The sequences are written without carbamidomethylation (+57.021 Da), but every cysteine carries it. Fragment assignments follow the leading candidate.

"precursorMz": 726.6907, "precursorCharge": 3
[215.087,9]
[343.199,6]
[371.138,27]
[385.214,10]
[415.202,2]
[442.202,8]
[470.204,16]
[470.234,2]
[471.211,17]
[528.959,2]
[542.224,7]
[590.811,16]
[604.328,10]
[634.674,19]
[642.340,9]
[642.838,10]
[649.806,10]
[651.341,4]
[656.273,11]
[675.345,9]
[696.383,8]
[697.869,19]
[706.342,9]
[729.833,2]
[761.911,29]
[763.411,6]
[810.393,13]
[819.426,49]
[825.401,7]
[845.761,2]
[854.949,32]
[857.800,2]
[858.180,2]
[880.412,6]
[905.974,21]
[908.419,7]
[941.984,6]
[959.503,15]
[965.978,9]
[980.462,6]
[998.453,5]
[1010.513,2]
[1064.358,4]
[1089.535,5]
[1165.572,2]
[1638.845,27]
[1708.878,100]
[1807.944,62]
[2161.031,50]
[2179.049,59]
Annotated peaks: 696.383 (y6) | 590.811 (y10²⁺) | 697.869 (y12²⁺ +LT) | 761.911 (y13²⁺ +Q) | 819.426 (y14²⁺ +D) | 1708.878 (y15 +A) | 854.949 (y15²⁺) | 1807.944 (y16 +V) | 371.138 (b3 +CVQ[Ammonia-loss]) | 470.204 (b4 +V) | 656.273 (b6 +AD) | 998.453 (b9 +QLT) | 810.393 (b14²⁺) | 385.214 (y3-H2O) | 980.462 (b9-H2O) | 343.199 (internal QLT)
Match: CVQ[Ammonia-loss]VADQLTDNRVHGVLDR (weak, 40%); none of these (weak, 60%)

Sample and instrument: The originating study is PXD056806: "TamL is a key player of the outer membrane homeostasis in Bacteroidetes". This sample is of Flavobacterium johnsoniae origin. Sample conditions: medium: CYE medium. Proteins were subjected to digestion with trypsin. Analysis was carried out on timsTOF Pro.